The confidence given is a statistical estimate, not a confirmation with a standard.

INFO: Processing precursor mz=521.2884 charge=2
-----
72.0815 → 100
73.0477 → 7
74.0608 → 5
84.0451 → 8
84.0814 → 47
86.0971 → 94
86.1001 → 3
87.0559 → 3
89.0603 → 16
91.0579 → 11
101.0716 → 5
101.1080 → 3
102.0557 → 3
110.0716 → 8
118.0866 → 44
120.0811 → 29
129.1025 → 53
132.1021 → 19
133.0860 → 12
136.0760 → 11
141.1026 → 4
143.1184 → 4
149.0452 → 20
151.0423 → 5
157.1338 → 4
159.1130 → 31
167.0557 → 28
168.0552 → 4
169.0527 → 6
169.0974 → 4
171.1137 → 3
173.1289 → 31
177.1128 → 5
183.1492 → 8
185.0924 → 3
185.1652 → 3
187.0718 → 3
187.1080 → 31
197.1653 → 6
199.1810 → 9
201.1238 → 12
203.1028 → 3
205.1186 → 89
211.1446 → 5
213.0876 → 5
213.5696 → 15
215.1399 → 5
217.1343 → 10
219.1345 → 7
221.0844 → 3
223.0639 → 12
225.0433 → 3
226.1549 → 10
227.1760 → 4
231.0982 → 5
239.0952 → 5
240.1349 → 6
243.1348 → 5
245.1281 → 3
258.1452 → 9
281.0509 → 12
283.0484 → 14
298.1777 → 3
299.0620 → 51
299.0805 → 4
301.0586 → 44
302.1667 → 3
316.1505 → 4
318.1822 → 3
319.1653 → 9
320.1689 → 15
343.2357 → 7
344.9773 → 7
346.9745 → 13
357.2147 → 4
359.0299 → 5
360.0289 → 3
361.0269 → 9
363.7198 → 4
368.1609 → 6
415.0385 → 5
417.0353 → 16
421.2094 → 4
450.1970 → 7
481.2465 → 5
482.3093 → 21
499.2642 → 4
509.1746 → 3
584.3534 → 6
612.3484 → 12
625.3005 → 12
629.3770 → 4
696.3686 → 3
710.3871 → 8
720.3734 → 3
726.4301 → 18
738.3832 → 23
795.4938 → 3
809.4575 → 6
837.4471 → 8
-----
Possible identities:
  KEYFGIVSV (99%)
Modified residues: none
Precursor error: +7.7 ppm
Bond coverage: 6 of 8
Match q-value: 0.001
Source protein: Glycoprotein integral membrane protein 1 (GINM1, Q9NU53)
Measured neutral mass: 1040.562 Da
Residues the ladder does not order: K1-E2, F4-G5
Peaks accounted for: 118.09 = y1, 205.12 = y2, 258.15 = b2, 421.21 = b3, 625.30 = b5, 738.38 = b6, 837.45 = b7, 187.11 = y2-H2O, 240.13 = b2-H2O, 720.37 = b6-H2O, 101.11 = a1, 710.39 = a6, 809.46 = a7, 318.18 = int(FGI), 357.21 = int(GIVS), 368.16 = int(YFG), 481.25 = int(YFGI), 72.08 = imm V, 84.05 = imm E-H2O, 84.08 = imm K-NH3, 86.10 = imm L/I, 102.06 = imm E, 120.08 = imm F, 136.08 = imm Y

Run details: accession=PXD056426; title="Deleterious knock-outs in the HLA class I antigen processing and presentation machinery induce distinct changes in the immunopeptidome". Sample from Homo sapiens. Recorded for this sample: strain: HAP1; material: cultured cells; extract: HLA class I immunopeptides (W6/32 immunoprecipitation). Protease: none. MS/MS on Q Exactive HF, fragmentation by HCD.